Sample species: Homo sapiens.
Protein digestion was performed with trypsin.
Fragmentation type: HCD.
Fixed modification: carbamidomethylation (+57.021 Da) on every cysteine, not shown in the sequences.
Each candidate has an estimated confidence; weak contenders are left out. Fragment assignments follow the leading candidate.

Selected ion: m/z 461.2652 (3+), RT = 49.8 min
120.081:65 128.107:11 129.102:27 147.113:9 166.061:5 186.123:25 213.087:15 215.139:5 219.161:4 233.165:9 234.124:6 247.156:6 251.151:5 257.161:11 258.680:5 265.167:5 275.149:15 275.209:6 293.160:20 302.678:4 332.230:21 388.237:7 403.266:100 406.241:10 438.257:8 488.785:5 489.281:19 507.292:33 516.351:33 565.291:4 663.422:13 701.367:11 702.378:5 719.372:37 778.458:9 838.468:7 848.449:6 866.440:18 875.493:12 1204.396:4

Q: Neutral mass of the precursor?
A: From (m/z − 1.00728) × 3 we get 1380.774 Da.

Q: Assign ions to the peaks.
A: {"y1 +K": 147.113, "y2 +K": 275.209, "y3 +G": 332.230, "y4 +A": 403.266, "y5 +I": 516.351, "y5++": 258.680, "y6 +F": 663.422, "y7 +D": 778.458, "y8 +P": 875.493, "y8++": 438.257, "y9++ +T": 488.785, "b2 +(ac)-IH": 293.160, "b3 +L": 406.241, "b4 +T": 507.292, "b5++ +P": 302.678, "b6 +D": 719.372, "b7 +F": 866.440, "y1-H2O": 129.102, "b2-H2O": 275.149, "b3-H2O": 388.237, "b4-H2O": 489.281, "b6-H2O": 701.367, "a1": 128.107, "a2": 265.167, "internal GK": 186.123, "internal PD": 213.087, "internal LT": 215.139, "internal HL": 251.151, "internal AGK": 257.161, "imm. F": 120.081}

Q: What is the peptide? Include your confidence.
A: (ac)-IHLTPDFIAGKK
Chance of being right: 0.99